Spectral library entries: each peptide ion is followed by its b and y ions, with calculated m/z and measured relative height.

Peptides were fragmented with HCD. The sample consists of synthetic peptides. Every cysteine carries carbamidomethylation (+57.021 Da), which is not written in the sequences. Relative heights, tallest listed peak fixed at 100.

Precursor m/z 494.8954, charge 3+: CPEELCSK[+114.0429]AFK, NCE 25
147.11 32 y1
258.09 8 b2
294.18 31 y2
304.18 3 y4^2+
347.70 12 y5^2+
365.22 35 y3
387.13 11 b3
427.71 24 y6^2+
484.26 10 y7^2+
516.18 68 b4
548.78 2 y8^2+
559.73 2 b8^2+
595.25 7 b9^2+
607.36 27 y4
613.30 6 y9^2+
629.26 71 b5
661.82 29 y10^2+
668.79 5 b10^2+
694.39 100 y5
789.29 15 b6
854.42 29 y6
876.32 6 b7
967.50 2 y7

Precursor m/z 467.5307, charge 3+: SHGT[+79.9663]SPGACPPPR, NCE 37
175.12 17 y1
225.10 13 b2
233.64 15 y4^2+
272.17 11 y2
282.12 5 b3
313.66 3 y5^2+
369.22 35 y3
466.28 100 y4
550.17 5 b5
626.31 14 y5
704.24 19 b7
775.28 4 b8

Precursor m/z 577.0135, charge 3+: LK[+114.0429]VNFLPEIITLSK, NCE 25
234.14 1 y2
356.23 1 b2
358.71 6 b5^2+
415.25 4 b6^2+
448.28 4 y4
450.77 81 y8^2+
507.32 2 y9^2+
528.30 1 b8^2+
561.36 6 y5
569.34 6 b4
674.44 8 y6
716.41 84 b5
748.45 3 b12^2+
803.49 6 y7
808.47 1 y13^2+
829.49 26 b6
900.54 100 y8
1055.59 2 b8

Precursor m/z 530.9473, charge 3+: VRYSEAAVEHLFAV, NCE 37
118.09 41 y1
189.12 19 y2
256.18 4 b2
389.20 5 b7^2+
419.24 2 b3
438.73 3 b8^2+
503.25 4 b9^2+
506.27 7 b4
571.78 100 b10^2+
586.33 2 y5
628.33 23 b11^2+
635.31 28 b5
701.86 5 b12^2+
706.35 21 b6
737.38 2 b13^2+
777.39 25 b7
814.45 1 y7
876.46 16 b8
885.48 2 y8
1005.50 80 b9
1142.56 5 b10

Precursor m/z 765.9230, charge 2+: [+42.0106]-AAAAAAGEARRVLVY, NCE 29
185.09 18 b2
256.13 41 b3
281.15 17 y2
327.17 55 b4
398.20 42 b5
438.77 55 y7^2+
469.24 21 b6
503.30 4 y8^2+
519.78 26 b11^2+
526.26 9 b7
531.81 6 y9^2+
567.32 6 y10^2+
569.31 9 b12^2+
602.84 7 y11^2+
625.85 33 b13^2+
638.36 6 y12^2+
649.40 11 y5
675.39 100 b14^2+
876.54 11 y7
882.44 13 b10

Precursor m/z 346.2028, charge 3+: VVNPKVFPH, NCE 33
156.08 90 y1
199.14 5 b2
253.13 100 y2
313.19 1 b3
314.18 7 y5^2+
362.71 53 y6^2+
400.20 21 y3
419.73 10 y7^2+
469.27 2 y8^2+
499.27 21 y4
538.33 2 b5
627.36 17 y5
724.41 22 y6

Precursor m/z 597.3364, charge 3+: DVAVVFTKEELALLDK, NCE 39
147.11 34 y1
215.10 100 b2
262.14 49 y2
286.14 54 b3
375.22 26 y3
385.21 11 b4
488.31 20 y4
529.81 9 y9^2+
559.34 17 y5
580.33 9 y10^2+
653.87 14 y11^2+
703.40 9 y12^2+
801.47 14 y7
930.51 31 y8
1058.61 14 y9
1159.66 17 y10
1306.73 9 y11

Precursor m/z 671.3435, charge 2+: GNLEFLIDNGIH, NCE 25
156.08 18 y1
172.07 43 b2
269.16 3 y2
285.16 47 b3
326.18 7 y3
414.20 29 b4
440.23 19 y4
464.75 4 y8^2+
555.25 67 y5
561.27 15 b5
585.81 7 y10^2+
668.34 83 y6
674.35 18 b6
781.42 82 y7
787.43 9 b7
902.46 2 b8
928.49 100 y8
1057.53 43 y9
1170.62 7 y10

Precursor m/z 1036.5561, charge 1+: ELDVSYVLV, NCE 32
118.09 1 y1
231.17 24 y2
243.13 22 b2
330.24 3 y3
358.16 100 b3
457.23 53 b4
544.26 32 b5
707.32 66 b6
806.39 24 b7

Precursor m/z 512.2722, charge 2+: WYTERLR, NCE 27
175.12 100 y1
288.20 21 y2
337.70 17 y5^2+
350.15 37 b2
419.23 44 y6^2+
444.30 51 y3
451.20 11 b3
573.35 10 y4
580.24 9 b4
674.39 76 y5
736.34 33 b5
837.46 29 y6
849.43 46 b6

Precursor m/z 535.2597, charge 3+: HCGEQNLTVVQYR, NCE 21
175.12 1 y1
283.16 6 y4^2+
306.61 3 b5^2+
332.69 9 y5^2+
338.18 7 y2
355.12 3 b3
363.63 32 b6^2+
383.22 8 y6^2+
420.18 34 b7^2+
439.76 2 y7^2+
466.24 20 y3
470.70 44 b8^2+
484.16 6 b4
520.23 4 b9^2+
565.31 66 y4
569.77 2 b10^2+
612.22 13 b5
664.38 61 y5
715.33 2 b12^2+
726.26 71 b6
765.43 100 y6
839.35 20 b7
878.51 6 y7
940.39 9 b8
992.55 2 y8
1039.46 5 b9

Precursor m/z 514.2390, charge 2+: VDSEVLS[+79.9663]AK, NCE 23
147.11 2 y1
215.10 74 b2
218.15 3 y2
302.13 9 b3
385.15 20 y3
407.19 8 y7^2+
431.18 12 b4
498.23 17 y4
530.25 8 b5
597.30 25 y5
643.33 4 b6
726.34 11 y6
813.38 100 y7
928.40 50 y8

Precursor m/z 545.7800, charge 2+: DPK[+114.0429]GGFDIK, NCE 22
147.11 9 y1
213.09 2 b2
260.20 39 y2
375.22 2 y3
439.74 21 y7^2+
455.22 32 b3
488.27 100 y8^2+
512.25 4 b4
522.29 2 y4
569.27 1 b5
579.31 5 y5
636.34 40 y6
716.34 9 b6
831.36 28 b7
878.47 7 y7
944.45 9 b8

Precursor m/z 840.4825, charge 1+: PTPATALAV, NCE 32
189.12 6 y2
199.11 51 b2
296.16 10 b3
302.21 2 y3
367.20 84 b4
373.24 2 y4
468.25 43 b5
474.29 3 y5
539.28 100 b6
642.38 84 y7
652.37 70 b7
723.40 47 b8
743.43 5 y8